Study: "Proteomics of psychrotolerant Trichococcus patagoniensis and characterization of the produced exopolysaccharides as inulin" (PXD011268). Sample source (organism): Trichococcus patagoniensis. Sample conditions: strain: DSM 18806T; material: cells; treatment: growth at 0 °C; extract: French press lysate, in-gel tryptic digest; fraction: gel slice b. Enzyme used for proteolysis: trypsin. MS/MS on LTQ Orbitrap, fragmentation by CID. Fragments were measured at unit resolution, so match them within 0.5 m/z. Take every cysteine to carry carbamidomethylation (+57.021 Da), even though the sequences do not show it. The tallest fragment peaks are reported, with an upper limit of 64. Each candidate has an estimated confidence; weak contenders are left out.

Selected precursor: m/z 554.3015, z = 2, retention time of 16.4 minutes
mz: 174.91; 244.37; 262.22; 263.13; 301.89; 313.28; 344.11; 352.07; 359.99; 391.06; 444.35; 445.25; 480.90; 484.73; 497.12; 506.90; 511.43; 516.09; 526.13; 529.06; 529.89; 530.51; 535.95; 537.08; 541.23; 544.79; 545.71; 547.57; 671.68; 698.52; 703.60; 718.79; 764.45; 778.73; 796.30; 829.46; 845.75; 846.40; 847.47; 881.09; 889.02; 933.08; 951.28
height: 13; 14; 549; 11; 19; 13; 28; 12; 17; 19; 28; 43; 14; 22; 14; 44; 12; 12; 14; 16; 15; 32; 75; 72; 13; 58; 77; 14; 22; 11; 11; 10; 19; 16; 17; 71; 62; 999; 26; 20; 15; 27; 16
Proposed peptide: RGVAIAYDSR
Confidence: highly likely
PTMs: none
Theoretical neutral mass: 1106.5833 Da
Precursor error: +4.7 ppm
Bond coverage: 1 of 9
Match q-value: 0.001
Protein match: Phosphoglucomutase (C8U37_106131, A0A2T5IMG8)
Position in protein: 86-95
Organism: Trichococcus patagoniensis
Measured neutral mass: 1106.588 Da
Interpreted peaks: 262.22 y2 | 829.46 b8-NH3 | 846.40 b8 | 847.47 b8+i